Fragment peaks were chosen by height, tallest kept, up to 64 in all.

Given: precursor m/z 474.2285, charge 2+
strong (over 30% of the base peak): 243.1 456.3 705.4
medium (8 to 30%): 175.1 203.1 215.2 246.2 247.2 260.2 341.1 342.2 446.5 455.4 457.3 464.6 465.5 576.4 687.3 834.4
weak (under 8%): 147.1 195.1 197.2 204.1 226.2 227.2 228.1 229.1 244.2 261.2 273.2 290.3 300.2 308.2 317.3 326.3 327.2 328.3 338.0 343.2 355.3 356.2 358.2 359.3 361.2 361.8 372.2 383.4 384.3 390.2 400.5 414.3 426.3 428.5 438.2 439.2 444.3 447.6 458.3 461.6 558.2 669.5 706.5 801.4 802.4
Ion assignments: {"y1 +K": 147.1, "y2 +N": 261.2, "y3 +E": 390.2, "y4 +W": 576.4, "y5 +E": 705.4, "y6 +E": 834.4, "b2 +IE": 243.1, "b5 +EWE": 687.3, "b6 +N": 801.4, "a2": 215.2, "y5 iso1": 706.5}
Leading candidate: IEEWENK
Est. probability: 0.99
Could also be: n/a
Molecular formula: C42H62N10O15
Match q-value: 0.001
Source protein: 3-isopropylmalate dehydratase small subunit (leuD, A0A0P0FCJ6)
Residues: 191-197
Taxon: Bacteroides thetaiotaomicron
Order not shown by the fragments: none

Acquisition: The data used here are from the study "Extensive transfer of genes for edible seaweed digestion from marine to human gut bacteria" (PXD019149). The sample is from Bacteroides thetaiotaomicron. Sample conditions: strain: 3731. Proteins were digested with trypsin. Instrument for these spectra: LTQ Orbitrap Classic. Fragment tolerance: 0.5 m/z.